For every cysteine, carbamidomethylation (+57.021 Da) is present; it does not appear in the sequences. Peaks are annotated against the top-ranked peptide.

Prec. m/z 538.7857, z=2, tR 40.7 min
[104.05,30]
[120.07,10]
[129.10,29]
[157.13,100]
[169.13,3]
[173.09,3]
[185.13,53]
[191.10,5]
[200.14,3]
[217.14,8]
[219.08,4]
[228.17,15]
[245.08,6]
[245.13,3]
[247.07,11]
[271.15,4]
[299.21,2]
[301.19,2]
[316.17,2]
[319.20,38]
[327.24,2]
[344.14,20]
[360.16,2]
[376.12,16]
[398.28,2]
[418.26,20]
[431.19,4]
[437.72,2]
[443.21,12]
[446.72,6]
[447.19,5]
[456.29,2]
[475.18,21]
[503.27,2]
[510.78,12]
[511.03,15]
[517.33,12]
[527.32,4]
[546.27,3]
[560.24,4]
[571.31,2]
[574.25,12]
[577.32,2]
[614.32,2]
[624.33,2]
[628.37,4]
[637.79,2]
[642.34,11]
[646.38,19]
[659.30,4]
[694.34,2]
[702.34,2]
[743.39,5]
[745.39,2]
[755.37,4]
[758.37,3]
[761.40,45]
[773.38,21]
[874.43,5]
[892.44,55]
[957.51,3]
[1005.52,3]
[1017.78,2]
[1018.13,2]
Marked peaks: [(120.07, "y1 +T"), (191.10, "y2 +A"), (319.20, "y3 +K"), (418.26, "y4 +V"), (517.33, "y5 +V"), (646.38, "y6 +E"), (761.40, "y7 +D"), (892.44, "y8 +M"), (446.72, "y8++"), (1005.52, "y9 +L"), (503.27, "y9++"), (185.13, "b2 +AL"), (316.17, "b3 +M"), (431.19, "b4 +D"), (560.24, "b5 +E"), (758.37, "b7 +VV"), (173.09, "y2-H2O"), (301.19, "y3-H2O"), (743.39, "y7-H2O"), (874.43, "y8-H2O"), (437.72, "y8-H2O++"), (157.13, "a2"), (200.14, "internal KA"), (217.14, "internal LM-CO"), (219.08, "internal MD-CO"), (228.17, "internal VK"), (245.08, "internal DE"), (245.13, "internal LM"), (247.07, "internal MD"), (327.24, "internal VVK"), (344.14, "internal DEV"), (360.16, "internal LMD"), (376.12, "internal MDE"), (398.28, "internal VVKA"), (443.21, "internal DEVV"), (475.18, "internal MDEV"), (104.05, "immonium M")]
Suggested sequence: ALMDEVVKAT (0.99)
PTMs: none | Bonds covered: 9 of 9 | Taxon: Homo sapiens | Stretches of unproven order: none

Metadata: Sample origin: Homo sapiens. Ion dissociation was performed by HCD.